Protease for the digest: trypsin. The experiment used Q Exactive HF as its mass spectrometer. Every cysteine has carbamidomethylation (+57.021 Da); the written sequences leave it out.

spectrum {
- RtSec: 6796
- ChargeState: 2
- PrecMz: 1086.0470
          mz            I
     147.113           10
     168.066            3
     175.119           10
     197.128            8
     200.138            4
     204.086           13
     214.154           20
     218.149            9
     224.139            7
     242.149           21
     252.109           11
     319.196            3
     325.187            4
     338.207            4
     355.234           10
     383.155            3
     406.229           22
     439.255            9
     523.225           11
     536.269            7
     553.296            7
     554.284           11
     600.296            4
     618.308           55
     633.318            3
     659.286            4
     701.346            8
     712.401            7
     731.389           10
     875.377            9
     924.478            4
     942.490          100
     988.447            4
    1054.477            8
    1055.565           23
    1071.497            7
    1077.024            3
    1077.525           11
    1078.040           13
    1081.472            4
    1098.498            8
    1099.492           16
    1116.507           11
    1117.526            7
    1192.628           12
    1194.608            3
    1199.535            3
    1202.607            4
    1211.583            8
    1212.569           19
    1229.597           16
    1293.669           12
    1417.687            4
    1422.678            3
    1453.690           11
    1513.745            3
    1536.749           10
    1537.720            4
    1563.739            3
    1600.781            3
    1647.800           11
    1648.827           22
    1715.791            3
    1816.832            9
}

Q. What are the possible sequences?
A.
* QLLTDFCTHLPNLPDSTAK - 99%

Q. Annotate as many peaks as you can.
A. 147.113 y1; 218.149 y2; 319.196 y3; 406.229 y4; 618.308 y6; 731.389 y7; 942.490 y9; 1055.565 y10; 1192.628 y11; 1293.669 y12; 1453.690 y13; 1600.781 y14; 1715.791 y15; 1816.832 y16; 242.149 b2; 355.234 b3; 1116.507 b9; 1229.597 b10; 200.138 y2-H2O; 600.296 y6-H2O; 924.478 y9-H2O; 224.139 b2-H2O; 338.207 b3-NH3; 439.255 b4-NH3; 553.296 b5-H2O; 554.284 b5-NH3; 701.346 b6-NH3; 1098.498 b9-H2O; 1099.492 b9-NH3; 1211.583 b10-H2O; 1212.569 b10-NH3; 1422.678 b12-H2O; 1536.749 b13-NH3; 214.154 a2; 1077.024 p-H2O 2+; 1077.525 p-NH3 2+; 325.187 internal LPN

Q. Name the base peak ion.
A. It is y9 at m/z 942.490: the last 9 residues (PNLPDSTAK), charge 1+.